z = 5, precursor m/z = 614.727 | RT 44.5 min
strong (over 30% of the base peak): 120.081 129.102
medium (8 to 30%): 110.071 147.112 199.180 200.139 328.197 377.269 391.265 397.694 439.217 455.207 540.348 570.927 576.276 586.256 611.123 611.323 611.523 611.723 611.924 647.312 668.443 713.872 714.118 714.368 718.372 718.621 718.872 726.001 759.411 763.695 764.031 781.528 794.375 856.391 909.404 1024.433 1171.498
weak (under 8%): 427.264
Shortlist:
1. AKQVLKIISSYKHTTSIFDDFAHYEK (prob. 0.99)
Calculated mass: 3068.5971 Da
Bonds covered: 16 of 25
From protein: YTH domain-containing family protein 1 (YTHDF1, Q9BYJ9)
Taxon: Homo sapiens
Measured neutral mass: 3068.599 Da
Peak assignments: 110.071 (imm(H)); 120.081 (imm(F)); 129.102 (y1-H2O); 147.112 (y1); 200.139 (b2); 328.197 (b3); 391.265 (b7²⁺); 397.694 (y6²⁺); 427.264 (b4); 439.217 (y3); 455.207 (y7²⁺); 540.348 (b5); 570.927 (y14³⁺); 576.276 (y4); 586.256 (y9²⁺); 611.123 (parent-H2O⁵⁺); 611.323 (parent-NH3⁵⁺); 611.523 (parent-NH3⁵⁺ M+1); 611.723 (parent-NH3⁵⁺ M+2); 611.924 (parent-NH3⁵⁺ M+3); 647.312 (y5); 668.443 (b6); 726.001 (y18³⁺); 759.411 (b20³⁺); 763.695 (y19³⁺); 764.031 (y19³⁺ M+1); 781.528 (b7); 794.375 (y6); 909.404 (y7); 1024.433 (y8); 1171.498 (y9)

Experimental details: The sample analysed here came from Homo sapiens. Protein digestion was performed with trypsin. Spectra were acquired by HCD fragmentation.